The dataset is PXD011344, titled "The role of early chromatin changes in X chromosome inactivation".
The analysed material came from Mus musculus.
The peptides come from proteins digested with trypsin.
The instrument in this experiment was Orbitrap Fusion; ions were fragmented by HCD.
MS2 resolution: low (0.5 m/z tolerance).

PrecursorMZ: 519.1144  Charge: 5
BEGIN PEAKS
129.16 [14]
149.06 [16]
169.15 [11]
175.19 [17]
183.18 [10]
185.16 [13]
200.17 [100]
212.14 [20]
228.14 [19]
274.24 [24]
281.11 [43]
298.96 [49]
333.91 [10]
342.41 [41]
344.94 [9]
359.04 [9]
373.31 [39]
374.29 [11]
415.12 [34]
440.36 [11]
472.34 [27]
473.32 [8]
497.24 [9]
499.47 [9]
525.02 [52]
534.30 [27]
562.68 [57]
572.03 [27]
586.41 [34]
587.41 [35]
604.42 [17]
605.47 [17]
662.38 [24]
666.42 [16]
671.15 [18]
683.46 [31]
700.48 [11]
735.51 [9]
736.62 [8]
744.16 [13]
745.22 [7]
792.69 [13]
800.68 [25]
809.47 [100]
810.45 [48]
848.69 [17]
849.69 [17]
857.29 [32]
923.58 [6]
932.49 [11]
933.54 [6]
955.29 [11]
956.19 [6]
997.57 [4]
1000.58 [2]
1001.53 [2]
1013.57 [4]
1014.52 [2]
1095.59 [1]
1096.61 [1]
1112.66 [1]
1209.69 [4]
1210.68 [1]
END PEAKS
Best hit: RVAIFIEKTKDGQILPVPNVVVR
Conf.: 99%
Error: +1.3 ppm
Intensity explained: 41%
Bonds covered: 13 of 22
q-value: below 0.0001
Observed mass: 2590.536 Da
Stretches of unproven order: R1-I4, K8-Q13, P16-V17
Labelled peaks: a1 (129.16), y1 (175.19), a2 (228.14), y2 (274.24), y6(2+) (342.41), y3 (373.31), y3 M+1 (374.29), b7(2+) (415.12), b4 (440.36), y4 (472.34), y4 M+1 (473.32), b14(3+) (534.30), b15(3+) (572.03), y5 (586.41), b5 (587.41), y6-NH3 (666.42), b12-H2O(2+) (671.15), y6 (683.46), b6 (700.48), b13(2+) (744.16), b14(2+) (800.68), b15(2+) (857.29), b17(2+) (955.29)